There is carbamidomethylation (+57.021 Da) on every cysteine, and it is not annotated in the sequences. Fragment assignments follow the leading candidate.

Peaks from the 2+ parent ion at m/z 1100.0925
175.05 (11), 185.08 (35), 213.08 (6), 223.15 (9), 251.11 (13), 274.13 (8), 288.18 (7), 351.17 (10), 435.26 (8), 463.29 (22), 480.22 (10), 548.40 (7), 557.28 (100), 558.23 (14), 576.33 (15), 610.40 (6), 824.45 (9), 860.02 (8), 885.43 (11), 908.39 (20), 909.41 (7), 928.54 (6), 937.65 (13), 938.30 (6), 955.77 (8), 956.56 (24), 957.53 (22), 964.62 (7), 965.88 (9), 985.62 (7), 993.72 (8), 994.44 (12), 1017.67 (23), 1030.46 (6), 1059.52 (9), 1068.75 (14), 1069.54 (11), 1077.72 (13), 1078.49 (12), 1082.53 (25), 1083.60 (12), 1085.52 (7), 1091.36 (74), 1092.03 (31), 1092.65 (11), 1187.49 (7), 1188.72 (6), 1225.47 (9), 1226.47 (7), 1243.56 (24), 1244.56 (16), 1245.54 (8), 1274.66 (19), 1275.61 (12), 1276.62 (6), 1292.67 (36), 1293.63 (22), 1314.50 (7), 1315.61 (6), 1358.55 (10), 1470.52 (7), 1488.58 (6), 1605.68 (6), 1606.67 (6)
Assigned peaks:
- 351.17: y2 +R(+10)R(+10)
- 480.22: y3 +E
- 885.43: y6 +YLE
- 1243.56: y9 +QTE
- 1358.55: y10 +D
- 937.65: y14++
- 994.44: y15++ +L
- 213.08: b2 +VI
- 463.29: b4 +LH
- 576.33: b5 +L
- 956.56: b8 +K(+8)ED
- 1225.47: y9-H2O
- 1470.52: y11-NH3
- 1605.68: y12-H2O
- 860.02: y13-H2O++
- 824.45: b7-NH3
- 435.26: a4
- 548.40: a5
- 185.08: y1 or a2
- 1091.36: p-H2O++
- 1092.03: p-NH3++
- 1244.56: y9 iso1
Candidates, best first:
  VILHLK(+8)EDQTEYLEER(+10)R(+10) - secure
PTMs: a heavy SILAC label on K6, a heavy SILAC label on R16 and a heavy SILAC label on R17
Molecular formula: C77[13C]18H155N17[15N]10O31
Calculated mass: 2198.1690 Da
Explained intensity: 39%
Bonds covered: 9 of 16

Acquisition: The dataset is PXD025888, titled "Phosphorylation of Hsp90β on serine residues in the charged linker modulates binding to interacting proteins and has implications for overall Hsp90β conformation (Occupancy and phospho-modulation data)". The biological material was derived from Homo sapiens. Instrument = Orbitrap Fusion. Low-resolution MS/MS; allow 0.5 m/z on fragment masses.